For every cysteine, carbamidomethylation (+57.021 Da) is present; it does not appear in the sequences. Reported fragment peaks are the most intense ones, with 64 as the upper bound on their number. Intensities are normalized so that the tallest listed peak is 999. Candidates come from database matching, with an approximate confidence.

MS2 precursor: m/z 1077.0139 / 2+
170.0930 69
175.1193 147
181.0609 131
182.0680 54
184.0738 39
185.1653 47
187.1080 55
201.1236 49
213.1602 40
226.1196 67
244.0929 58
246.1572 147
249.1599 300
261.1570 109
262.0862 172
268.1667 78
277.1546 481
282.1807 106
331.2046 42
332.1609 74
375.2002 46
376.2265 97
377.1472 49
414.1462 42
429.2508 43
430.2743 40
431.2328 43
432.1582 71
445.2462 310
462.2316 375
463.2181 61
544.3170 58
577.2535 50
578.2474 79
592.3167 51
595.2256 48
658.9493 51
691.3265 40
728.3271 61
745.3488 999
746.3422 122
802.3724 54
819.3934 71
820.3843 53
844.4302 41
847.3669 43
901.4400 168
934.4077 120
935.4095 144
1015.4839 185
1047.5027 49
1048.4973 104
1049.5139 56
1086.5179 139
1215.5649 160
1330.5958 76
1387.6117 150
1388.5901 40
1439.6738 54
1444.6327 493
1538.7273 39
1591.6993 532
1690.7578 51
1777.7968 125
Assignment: LYVSVFGGDEANGVPADSEAR
Chance of being right: 99%
Close rivals: n/a
Modified residues: none | Molecular formula: C93H141N25O34 | Calculated mass: 2152.0073 Da | Intensity explained: 67% | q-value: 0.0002 | Protein: Alanine--tRNA ligase, cytoplasmic (aars-2, O01541) | Position in protein: 133-153 | Organism: Caenorhabditis elegans | Measured neutral mass: 2152.013 Da | Residues whose order the peaks leave open: L1-Y2, G13-V14, P15-A16
Interpreted peaks: 175.1193 -> y1 | 187.1080 -> int. VS | 246.1572 -> y2 | 249.1599 -> a2 | 268.1667 -> int. VPA | 277.1546 -> b2 | 375.2002 -> y3 | 376.2265 -> b3 | 377.1472 -> int. FGGD | 445.2462 -> b4-H2O | 462.2316 -> y4 | 544.3170 -> b5-H2O | 577.2535 -> y5 | 728.3271 -> y7-NH3 | 745.3488 -> y7 | 901.4400 -> y9 | 1015.4839 -> y10 | 1086.5179 -> y11 | 1215.5649 -> y12 | 1330.5958 -> y13 | 1387.6117 -> y14 | 1444.6327 -> y15 | 1591.6993 -> y16 | 1690.7578 -> y17 | 1777.7968 -> y18

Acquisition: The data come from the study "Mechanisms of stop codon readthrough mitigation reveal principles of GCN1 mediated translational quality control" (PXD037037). Species listed for the study: Caenorhabditis elegans and Homo sapiens. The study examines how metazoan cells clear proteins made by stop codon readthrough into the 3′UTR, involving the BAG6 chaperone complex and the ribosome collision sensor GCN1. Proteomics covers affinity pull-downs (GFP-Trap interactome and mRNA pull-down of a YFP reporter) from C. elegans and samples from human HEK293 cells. Proteins were proteolysed with trypsin. Data were collected with HCD fragmentation on Q Exactive HF.